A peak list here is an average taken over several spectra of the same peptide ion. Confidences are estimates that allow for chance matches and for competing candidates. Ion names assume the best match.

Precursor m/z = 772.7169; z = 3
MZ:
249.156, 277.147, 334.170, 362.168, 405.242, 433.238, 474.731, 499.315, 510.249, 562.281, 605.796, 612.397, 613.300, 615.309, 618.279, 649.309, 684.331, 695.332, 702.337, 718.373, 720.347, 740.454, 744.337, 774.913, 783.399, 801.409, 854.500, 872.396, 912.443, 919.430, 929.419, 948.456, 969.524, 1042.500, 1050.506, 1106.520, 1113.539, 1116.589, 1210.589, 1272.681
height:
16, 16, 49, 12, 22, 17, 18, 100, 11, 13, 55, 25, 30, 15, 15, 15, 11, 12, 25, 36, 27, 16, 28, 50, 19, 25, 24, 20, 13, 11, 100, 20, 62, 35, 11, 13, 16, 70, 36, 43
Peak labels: {"y4+": 613.30, "y5+ +M": 744.34, "y6+ +Q": 872.40, "y7+ +G": 929.42, "y8+ +I": 1042.50, "y9+ +A": 1113.54, "y10+ +P": 1210.59, "y10++": 605.80, "y11++ +S": 649.31, "b3+ +M(ox)LT": 362.17, "b5+ +VT": 562.28, "b7+ +AS": 720.35, "b9+ +VE": 948.46, "b11+ +AS": 1106.52, "y17-H2O++": 919.43, "b6-H2O+": 615.31, "b7-H2O+": 702.34, "b8-H2O+": 801.41, "a3+": 334.17}
Assignment: M(ox)LTVTASVEASPAIGQMYFQR [99%]
Calculated mass: 2315.1290 Da; Explained intensity: 47%; Cleavages seen: 12 of 20; Residues whose order the peaks leave open: M1-T3, V4-T5, A6-S7, V8-E9, Y18-R21

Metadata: The biological material was derived from Zea mays. Fragmentation: CID.